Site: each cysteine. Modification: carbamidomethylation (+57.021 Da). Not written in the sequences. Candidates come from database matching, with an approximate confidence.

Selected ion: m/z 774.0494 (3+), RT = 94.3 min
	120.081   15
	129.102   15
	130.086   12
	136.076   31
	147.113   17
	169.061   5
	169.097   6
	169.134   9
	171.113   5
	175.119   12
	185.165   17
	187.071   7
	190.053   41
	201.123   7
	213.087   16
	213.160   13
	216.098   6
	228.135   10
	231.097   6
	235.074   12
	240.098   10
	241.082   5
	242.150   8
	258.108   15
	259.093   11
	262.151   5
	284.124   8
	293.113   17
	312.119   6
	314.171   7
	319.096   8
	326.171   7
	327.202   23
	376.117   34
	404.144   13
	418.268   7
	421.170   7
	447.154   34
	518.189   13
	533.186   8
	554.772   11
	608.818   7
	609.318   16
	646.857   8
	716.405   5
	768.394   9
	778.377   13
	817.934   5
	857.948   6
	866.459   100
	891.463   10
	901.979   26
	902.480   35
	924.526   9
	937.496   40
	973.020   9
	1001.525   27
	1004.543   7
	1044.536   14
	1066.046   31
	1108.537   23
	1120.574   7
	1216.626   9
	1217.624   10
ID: [Acetyl]-M[Oxidation]EGAAAPVAGDRPDLGLGAPGSPR (0.90)
Monoisotopic mass: 2319.1277 Da
Bonds covered: 11 of 23
Source protein: NUAK family SNF1-like kinase 1 (NUAK1, O60285)
Residues: 1-24
Taxon: Homo sapiens
Neutral mass: 2319.126 Da
Annotation:
169.061 internal EG-18
169.097 internal AP
171.113 internal VA
175.119 y1
187.071 internal EG
190.053 b1
213.087 internal PD
228.135 internal VAG
240.098 internal EGA-18
242.150 internal LGA
258.108 internal EGA
312.119 b3-64
319.096 b2
326.171 internal PDL
376.117 b3
447.154 b4
518.189 b5
646.857 y13^2
768.394 y16^2
817.934 y17^2
857.948 y18-17^2
866.459 y18^2
901.979 y19^2
902.480 y19^2+i
924.526 y10
937.496 y20^2
973.020 y21^2
1001.525 y22^2
1066.046 y23^2

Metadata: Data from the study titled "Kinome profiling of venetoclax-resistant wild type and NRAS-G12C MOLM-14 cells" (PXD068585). Sample source (organism): Homo sapiens. Recorded for this sample: strain: MOLM-14; material: cells; genotype: NRAS G12C; extract: multiplexed kinase inhibitor bead enrichment. Proteolytic enzyme: trypsin. The fragmentation method was HCD, and the measurements were made on Q Exactive HF.